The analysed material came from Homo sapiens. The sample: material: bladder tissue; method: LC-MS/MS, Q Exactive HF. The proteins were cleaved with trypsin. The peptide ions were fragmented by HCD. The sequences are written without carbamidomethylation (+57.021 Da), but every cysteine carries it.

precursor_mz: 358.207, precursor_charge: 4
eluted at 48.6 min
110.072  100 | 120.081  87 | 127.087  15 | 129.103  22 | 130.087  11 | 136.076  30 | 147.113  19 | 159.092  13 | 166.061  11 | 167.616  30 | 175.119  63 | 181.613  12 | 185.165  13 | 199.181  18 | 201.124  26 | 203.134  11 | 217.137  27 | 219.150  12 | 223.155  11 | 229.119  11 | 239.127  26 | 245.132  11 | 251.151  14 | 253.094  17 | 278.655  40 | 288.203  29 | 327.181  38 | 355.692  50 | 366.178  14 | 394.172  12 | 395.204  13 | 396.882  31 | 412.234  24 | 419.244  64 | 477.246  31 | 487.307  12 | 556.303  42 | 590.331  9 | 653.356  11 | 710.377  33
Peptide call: KLHDLLGPHMLR
Reliability: 99%
PTMs: none | Monoisotopic mass: 1428.8024 Da | Matched intensity: 70% | Backbone bonds with an ion: 9 of 11 | Residues whose order the peaks leave open: K1-L2, D4-L5
Peak labels: imm H = 110.072 | b3^3+ = 127.087 | y1 = 175.119 | b3-NH3^2+ = 181.613 | internal-DL-CO = 201.124 | internal-ML-CO = 217.137 | internal-LH-CO = 223.155 | internal-DL = 229.119 | b4-NH3^2+ = 239.127 | internal-ML = 245.132 | internal-LH = 251.151 | internal-HD = 253.094 | y4^2+ = 278.655 | y2 = 288.203 | y5^2+ = 327.181 | y6^2+ = 355.692 | internal-LHD = 366.178 | y10^3+ = 396.882 | y7^2+ = 412.234 | y3 = 419.244 | b4-NH3 = 477.246 | y4 = 556.303 | b5-NH3 = 590.331 | y5 = 653.356 | y6 = 710.377